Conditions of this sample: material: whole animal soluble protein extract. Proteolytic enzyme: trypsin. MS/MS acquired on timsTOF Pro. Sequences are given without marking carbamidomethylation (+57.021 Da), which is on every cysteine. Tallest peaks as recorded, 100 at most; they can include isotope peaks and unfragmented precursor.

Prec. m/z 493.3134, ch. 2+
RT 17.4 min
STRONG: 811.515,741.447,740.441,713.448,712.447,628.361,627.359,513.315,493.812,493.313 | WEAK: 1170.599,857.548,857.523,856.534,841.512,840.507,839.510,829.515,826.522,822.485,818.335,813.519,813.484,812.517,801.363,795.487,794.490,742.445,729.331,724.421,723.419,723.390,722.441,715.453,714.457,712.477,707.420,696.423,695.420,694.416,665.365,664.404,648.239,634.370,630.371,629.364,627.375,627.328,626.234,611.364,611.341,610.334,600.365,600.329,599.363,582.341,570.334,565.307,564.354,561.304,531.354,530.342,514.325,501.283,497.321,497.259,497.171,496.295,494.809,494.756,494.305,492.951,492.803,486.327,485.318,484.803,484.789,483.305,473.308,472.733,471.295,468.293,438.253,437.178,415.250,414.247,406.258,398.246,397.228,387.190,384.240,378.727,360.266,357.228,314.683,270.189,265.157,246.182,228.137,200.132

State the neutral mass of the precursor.
984.612 Da; that is (m/z − 1.00728) times 2.

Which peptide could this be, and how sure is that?
RLSGVNLVK [confident]

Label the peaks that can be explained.
y2 246.18; b2 270.19; b3 357.23; y8-H2O^2 406.26; b4 414.25; b4 13C 415.25; y4 473.31; p-NH3^2 484.80; a5 485.32; p^2 493.31; p^2 13C 493.81; b5-NH3 496.30; b5 513.32; a6 599.36; a6 13C 600.37; b6-NH3 610.33; b6-NH3 13C 611.34; b6 627.36; b6 13C 628.36; b6 13C2 629.36; b6 13C3 630.37; a7 712.45; a7 13C 713.45; a7 13C2 714.46; b7-NH3 723.42; b7-NH3 13C 724.42; b7 740.44; b7 13C 741.45; b7 13C2 742.45; a8 811.52; a8 13C 812.52; a8 13C2 813.52; b8-NH3 822.49; y8 829.52; b8 839.51; b8 13C 840.51; b8 13C2 841.51

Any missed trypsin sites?
Cleavage was missed after R1, for a total of 1.